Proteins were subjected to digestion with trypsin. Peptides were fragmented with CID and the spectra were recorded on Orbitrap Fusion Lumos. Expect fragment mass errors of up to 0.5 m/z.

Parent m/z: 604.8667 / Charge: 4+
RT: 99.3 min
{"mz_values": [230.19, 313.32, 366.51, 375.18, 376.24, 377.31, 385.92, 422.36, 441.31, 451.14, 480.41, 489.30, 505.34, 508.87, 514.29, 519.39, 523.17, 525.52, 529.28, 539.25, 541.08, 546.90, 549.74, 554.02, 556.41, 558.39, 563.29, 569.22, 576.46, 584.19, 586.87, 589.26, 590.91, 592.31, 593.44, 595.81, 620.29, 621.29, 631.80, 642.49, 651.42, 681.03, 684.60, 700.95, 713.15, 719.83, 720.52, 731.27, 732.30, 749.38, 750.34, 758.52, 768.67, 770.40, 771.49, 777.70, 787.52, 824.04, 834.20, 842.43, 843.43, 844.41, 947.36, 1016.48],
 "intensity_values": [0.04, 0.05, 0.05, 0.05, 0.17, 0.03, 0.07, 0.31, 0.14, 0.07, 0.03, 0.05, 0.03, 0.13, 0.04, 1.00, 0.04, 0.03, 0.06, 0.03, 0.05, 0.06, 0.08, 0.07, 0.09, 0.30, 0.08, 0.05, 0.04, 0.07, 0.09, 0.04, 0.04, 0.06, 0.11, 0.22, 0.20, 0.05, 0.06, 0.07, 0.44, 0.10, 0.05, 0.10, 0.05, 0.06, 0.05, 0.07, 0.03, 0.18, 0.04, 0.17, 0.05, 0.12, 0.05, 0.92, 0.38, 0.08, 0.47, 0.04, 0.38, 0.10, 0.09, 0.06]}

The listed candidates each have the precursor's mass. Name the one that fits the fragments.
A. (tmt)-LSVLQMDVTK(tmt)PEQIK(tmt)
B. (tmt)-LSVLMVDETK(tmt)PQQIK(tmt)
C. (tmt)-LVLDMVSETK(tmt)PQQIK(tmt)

Answer: A

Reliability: 99%
Explained peaks: 651.42 is y7²⁺ | 843.43 is y5 | 787.52 is b10²⁺ | 422.36 is y5²⁺ | 558.39 is b8²⁺ | 749.38 is y9-H2O²⁺ | 376.24 is y1 | 758.52 is y9²⁺ | 508.87 is b7²⁺ | 770.40 is b5 | 700.95 is y8²⁺ | 844.41 is y5 isotope | 824.04 is y10²⁺ | 1016.48 is b7 | 529.28 is b3 | 771.49 is b5 isotope | 489.30 is y2 | 377.31 is y1 isotope